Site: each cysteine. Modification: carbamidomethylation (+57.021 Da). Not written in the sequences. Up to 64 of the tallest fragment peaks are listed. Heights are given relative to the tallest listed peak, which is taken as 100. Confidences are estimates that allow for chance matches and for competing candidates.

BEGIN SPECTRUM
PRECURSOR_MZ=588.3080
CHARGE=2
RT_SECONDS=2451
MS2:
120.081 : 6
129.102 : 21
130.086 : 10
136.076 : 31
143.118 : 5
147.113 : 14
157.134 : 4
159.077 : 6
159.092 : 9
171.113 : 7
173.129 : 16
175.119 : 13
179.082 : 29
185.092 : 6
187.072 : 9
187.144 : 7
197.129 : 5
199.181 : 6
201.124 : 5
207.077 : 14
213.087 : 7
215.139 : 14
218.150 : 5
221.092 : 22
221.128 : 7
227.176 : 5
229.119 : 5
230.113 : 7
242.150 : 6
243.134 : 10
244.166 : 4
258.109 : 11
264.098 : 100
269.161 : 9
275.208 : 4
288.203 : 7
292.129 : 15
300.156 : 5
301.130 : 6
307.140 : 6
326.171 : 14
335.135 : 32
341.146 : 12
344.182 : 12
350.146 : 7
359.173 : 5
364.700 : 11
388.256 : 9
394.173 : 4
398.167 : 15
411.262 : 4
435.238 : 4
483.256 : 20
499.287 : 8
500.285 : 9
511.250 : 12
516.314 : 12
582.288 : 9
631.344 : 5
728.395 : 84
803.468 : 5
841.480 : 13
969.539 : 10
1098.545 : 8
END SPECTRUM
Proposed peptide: [Carbamyl]-YGALPDQGIAK
Reliability: very high, 99%
Lower-ranked matches: none in contention
Intensity explained: 64% | Protein match: Immunoglobulin-binding protein 1 (IGBP1, P78318) | Taxon: Homo sapiens | Observed mass: 1174.601 Da | Residues whose order the peaks leave open: G8-I9
Annotation:
y1 +K	147.113
y2 +A	218.150
y4 +GI	388.256
y5 +Q	516.314
y6 +D	631.344
y7 +P	728.395
y7^2+	364.700
y8 +L	841.480
y10 +GA	969.539
b1 +[Carbamyl]-Y	207.077
b2 +G	264.098
b3 +A	335.135
y1-H2O	129.102
y1-NH3	130.086
y2-NH3	201.124
y5-NH3	499.287
a1	179.082
a3	307.140
internal-GI-CO	143.118
internal-GI	171.113
internal-PD-CO	185.092
internal-PD	213.087
internal-GAL	242.150
internal-LPD	326.171
internal-PDQ	341.146
internal-PDQG	398.167
internal-PDQGI	511.250
internal-PDQGIA	582.288
immonium Y	136.076

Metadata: Organism of origin: Homo sapiens. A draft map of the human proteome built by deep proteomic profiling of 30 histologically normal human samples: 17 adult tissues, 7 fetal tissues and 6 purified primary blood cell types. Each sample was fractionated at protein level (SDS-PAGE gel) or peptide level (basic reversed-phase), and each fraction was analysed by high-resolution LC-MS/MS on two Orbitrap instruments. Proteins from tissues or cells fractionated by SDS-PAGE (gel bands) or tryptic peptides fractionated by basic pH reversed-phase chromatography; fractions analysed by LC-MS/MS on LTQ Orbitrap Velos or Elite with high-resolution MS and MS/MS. Recorded for this sample: clinical group: histologically normal; time: adult; material: monocytes; extract: basic reversed-phase peptide fractionation; method: basic reversed-phase fractionation, LTQ Orbitrap Elite; fraction: 19. The digestion used trypsin. Fragmentation technique: HCD.